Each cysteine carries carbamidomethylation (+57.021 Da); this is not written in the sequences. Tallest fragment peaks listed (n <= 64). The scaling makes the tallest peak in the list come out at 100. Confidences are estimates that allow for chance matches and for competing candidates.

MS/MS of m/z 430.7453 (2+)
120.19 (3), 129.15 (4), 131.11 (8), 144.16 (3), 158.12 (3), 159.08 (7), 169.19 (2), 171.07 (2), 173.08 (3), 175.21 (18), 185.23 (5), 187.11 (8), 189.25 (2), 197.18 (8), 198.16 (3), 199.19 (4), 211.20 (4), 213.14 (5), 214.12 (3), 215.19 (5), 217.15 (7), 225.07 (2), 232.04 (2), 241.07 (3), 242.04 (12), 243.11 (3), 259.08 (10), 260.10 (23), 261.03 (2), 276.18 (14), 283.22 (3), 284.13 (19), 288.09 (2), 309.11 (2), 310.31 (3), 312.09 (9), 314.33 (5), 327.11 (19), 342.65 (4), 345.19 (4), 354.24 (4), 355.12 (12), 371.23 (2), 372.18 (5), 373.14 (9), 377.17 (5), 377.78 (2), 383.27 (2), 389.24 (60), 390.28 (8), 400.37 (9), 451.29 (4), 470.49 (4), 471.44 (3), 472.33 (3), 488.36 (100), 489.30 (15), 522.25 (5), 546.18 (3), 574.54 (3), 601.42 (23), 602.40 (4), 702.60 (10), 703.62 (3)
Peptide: (+43.01)-DTLVLTR (prob. 90%)
Modifications: carbamylation on the N-terminus
Chemical formula: C36H65N11O13
Mass error: -0.3 ppm
Share of listed intensity explained: 64%
Cleavages seen: 6 of 6
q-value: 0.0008
Protein match: Large ribosomal subunit protein uL4 (rplD, A9W4Q2)
Residues: 189-195
Taxon: Methylorubrum extorquens
Neutral mass: 859.476 Da
Peaks accounted for:
488.36  y4
389.24  y3
601.42  y5
260.10  b2
175.21  y1
489.30  y4 isotope
276.18  y2
355.12  b3-H2O
242.04  b2-H2O
259.08  y2-NH3
702.60  y6
373.14  b3
390.28  y3 isotope
131.11  a1
159.08  b1
602.40  y5 isotope
345.19  a3
703.62  y6 isotope
158.12  y1-NH3
232.04  a2
371.23  y3-H2O

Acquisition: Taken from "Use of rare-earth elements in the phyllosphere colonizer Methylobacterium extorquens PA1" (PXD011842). The biological source of the sample is Methylorubrum extorquens PA1. Conditions of this sample: strain: PA1; material: bacterial cells. enzyme=trypsin. Spectra from Orbitrap Fusion, fragmentation method HCD. Fragment m/z values are accurate only to about 0.5.